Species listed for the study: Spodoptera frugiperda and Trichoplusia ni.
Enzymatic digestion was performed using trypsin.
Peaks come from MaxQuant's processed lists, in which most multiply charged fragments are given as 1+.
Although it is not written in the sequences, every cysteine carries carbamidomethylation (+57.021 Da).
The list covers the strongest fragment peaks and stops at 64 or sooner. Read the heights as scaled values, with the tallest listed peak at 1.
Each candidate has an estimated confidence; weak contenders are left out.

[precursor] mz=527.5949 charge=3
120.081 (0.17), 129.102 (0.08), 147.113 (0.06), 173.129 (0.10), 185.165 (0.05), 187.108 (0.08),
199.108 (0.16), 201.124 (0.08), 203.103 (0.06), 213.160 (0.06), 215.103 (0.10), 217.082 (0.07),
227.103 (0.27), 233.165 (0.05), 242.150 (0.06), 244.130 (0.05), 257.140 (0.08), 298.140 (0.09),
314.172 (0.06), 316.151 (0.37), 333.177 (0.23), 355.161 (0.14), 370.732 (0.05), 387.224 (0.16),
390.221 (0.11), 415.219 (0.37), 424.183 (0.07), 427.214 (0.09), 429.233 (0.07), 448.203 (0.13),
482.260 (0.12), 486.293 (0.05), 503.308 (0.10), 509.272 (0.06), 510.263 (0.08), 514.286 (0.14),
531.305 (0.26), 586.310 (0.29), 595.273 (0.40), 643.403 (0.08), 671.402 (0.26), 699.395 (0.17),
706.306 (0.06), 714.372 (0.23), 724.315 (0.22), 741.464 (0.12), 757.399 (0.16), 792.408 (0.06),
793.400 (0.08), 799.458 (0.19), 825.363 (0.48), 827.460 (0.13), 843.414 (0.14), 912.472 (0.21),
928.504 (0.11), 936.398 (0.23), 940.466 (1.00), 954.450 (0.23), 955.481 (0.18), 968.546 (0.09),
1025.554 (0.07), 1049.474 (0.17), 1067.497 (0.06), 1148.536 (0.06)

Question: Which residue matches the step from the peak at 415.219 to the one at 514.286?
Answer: Delta = 99.067; match: valine (V) (residue mass 99.068).

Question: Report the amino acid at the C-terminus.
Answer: K (lysine).

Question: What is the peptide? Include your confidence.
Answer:
1. VTDVVLETEFDGEK: 99%

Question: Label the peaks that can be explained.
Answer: 120.081 [Imm-F]; 129.102 [y1-H2O]; 147.113 [y1]; 173.129 [a2]; 201.124 [b2]; 298.140 [y5^2]; 314.172 [int DVV]; 316.151 [b3]; 333.177 [y3]; 387.224 [a4]; 415.219 [b4]; 448.203 [y4]; 486.293 [a5]; 514.286 [b5]; 595.273 [y5]; 706.306 [y6-H2O]; 724.315 [y6]; 825.363 [y7]; 936.398 [y8-H2O]; 1049.474 [y9-H2O]; 1067.497 [y9]

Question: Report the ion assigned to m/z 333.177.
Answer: Peak m/z 333.177 -> y3: the last 3 residues (GEK), charge 1+.

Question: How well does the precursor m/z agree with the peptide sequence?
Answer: Calc. m/z 527.5945, error +0.7 ppm.

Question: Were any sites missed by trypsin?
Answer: No.

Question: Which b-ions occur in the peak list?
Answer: b2, b3, b4 and b5.